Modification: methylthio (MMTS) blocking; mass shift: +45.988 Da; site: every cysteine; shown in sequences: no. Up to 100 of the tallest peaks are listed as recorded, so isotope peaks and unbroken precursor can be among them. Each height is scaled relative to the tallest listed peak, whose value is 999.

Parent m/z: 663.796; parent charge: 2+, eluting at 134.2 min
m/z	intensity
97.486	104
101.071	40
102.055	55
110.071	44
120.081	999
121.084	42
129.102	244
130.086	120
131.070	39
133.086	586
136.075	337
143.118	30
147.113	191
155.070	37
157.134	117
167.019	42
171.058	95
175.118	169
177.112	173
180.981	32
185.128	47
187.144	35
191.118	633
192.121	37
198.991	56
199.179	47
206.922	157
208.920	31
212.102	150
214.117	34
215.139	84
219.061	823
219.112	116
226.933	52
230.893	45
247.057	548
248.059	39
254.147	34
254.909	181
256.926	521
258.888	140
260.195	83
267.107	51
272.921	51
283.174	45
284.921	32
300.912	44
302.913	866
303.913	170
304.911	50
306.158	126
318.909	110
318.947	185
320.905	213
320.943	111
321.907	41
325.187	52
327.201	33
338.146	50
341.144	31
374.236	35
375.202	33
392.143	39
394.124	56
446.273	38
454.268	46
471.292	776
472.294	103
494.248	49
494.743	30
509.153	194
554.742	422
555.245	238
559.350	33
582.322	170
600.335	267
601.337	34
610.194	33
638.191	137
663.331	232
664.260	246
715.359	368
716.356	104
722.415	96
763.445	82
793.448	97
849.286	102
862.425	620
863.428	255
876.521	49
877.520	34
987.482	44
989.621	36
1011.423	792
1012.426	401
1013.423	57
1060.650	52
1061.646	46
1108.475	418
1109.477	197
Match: AFPCFDEPNLK 0.99
PTMs: only the fixed ones; Molecular formula: C60H87N13O17S2; Theoretical neutral mass: 1325.5784 Da; Explained intensity: 59%; Bonds covered: 9 of 10; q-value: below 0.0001; Measured neutral mass: 1325.577 Da
Fragment assignments: [(102.055, "imm. E"), (120.081, "imm. F"), (121.084, "imm. F isotope"), (129.102, "y1-H2O"), (130.086, "y1-NH3"), (147.113, "y1"), (191.118, "a2"), (192.121, "a2 isotope"), (212.102, "PN internal"), (219.061, "PC-CO internal"), (219.112, "b2"), (247.057, "PC internal"), (248.059, "PC internal isotope"), (260.195, "y2"), (325.187, "PNL internal"), (341.144, "EPN internal"), (374.236, "y3"), (392.143, "FDE internal"), (394.124, "FPC internal"), (454.268, "y4-NH3"), (471.292, "y4"), (472.294, "y4 isotope"), (509.153, "PCFD internal"), (554.742, "y9 2+"), (555.245, "y9 2+ isotope"), (582.322, "y5-H2O"), (600.335, "y5"), (601.337, "y5 isotope"), (638.191, "PCFDE internal"), (715.359, "y6"), (862.425, "y7"), (863.428, "y7 isotope"), (1011.423, "y8"), (1012.426, "y8 isotope"), (1013.423, "y8 2nd isotope"), (1108.475, "y9"), (1109.477, "y9 isotope")]

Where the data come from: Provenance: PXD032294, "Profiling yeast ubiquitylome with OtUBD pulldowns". The biological source of the sample is Saccharomyces cerevisiae. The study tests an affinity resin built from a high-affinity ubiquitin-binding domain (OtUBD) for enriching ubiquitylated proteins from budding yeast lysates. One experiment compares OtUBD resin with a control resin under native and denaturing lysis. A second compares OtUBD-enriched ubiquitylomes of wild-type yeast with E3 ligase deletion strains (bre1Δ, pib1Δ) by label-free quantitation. The digest was prepared with trypsin. Instrument for these spectra: Q Exactive.